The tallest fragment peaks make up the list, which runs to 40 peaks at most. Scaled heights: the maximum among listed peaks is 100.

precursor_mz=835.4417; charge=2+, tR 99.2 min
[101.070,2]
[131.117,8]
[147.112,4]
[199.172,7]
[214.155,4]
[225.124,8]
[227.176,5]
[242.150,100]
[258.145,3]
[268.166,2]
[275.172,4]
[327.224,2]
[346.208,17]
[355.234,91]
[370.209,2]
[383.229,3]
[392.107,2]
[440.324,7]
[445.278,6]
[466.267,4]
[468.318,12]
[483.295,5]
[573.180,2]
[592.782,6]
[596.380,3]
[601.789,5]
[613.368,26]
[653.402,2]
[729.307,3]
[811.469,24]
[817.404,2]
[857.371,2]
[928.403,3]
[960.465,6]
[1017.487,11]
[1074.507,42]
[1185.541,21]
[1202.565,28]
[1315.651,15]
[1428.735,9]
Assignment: LQLIQGGC(mmts)PTPAVAQK [0.99]
Theoretical neutral mass: 1668.8691 Da | Matched intensity: 94% | Bond coverage: 12 of 15 | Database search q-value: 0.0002 | Precursor neutral mass: 1668.869 Da | Order not shown by the fragments: L1-Q2, P9-T10, P11-A12
Ion assignments:
[101.070,2] (immonium Q)
[131.117,8] (?)
[147.112,4] (y1)
[199.172,7] (?)
[214.155,4] (a2)
[225.124,8] (b2-NH3)
[227.176,5] (int LI)
[242.150,100] (b2)
[258.145,3] (y2-NH3)
[268.166,2] (int PAV)
[275.172,4] (y2)
[327.224,2] (?)
[346.208,17] (y3)
[355.234,91] (b3)
[370.209,2] (int AVAQ)
[383.229,3] (?)
[392.107,2] (int QGGC(mmts))
[440.324,7] (a4)
[445.278,6] (y4)
[466.267,4] (int PTPAV)
[468.318,12] (b4)
[483.295,5] (int QLIQ)
[573.180,2] (?)
[592.782,6] (y12-H2O++)
[596.380,3] (b5)
[601.789,5] (y12++)
[613.368,26] (y6)
[653.402,2] (b6)
[729.307,3] (?)
[811.469,24] (y8)
[817.404,2] (?)
[857.371,2] (?)
[928.403,3] (?)
[960.465,6] (y9)
[1017.487,11] (y10)
[1074.507,42] (y11)
[1185.541,21] (y12-NH3)
[1202.565,28] (y12)
[1315.651,15] (y13)
[1428.735,9] (y14)

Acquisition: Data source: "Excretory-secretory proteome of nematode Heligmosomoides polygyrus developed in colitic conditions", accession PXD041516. Taxonomy: Heligmosomoides polygyrus bakeri. The study compares the excretory-secretory proteins of Heligmosomoides polygyrus bakeri fourth-stage larvae, males and females, that developed in mice with dextran sulphate sodium-induced colitis or in untreated control mice. Larvae were collected six days after infection, cultured by sex, and their secreted proteins identified by LC-MS/MS. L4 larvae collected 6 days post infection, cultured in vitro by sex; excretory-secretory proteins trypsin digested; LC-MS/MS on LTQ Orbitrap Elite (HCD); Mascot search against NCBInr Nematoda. Sample conditions: material: excretory-secretory products; time: L4 stage (6 days post infection). Proteins were cut into peptides with trypsin. The spectra were recorded on LTQ Orbitrap Elite.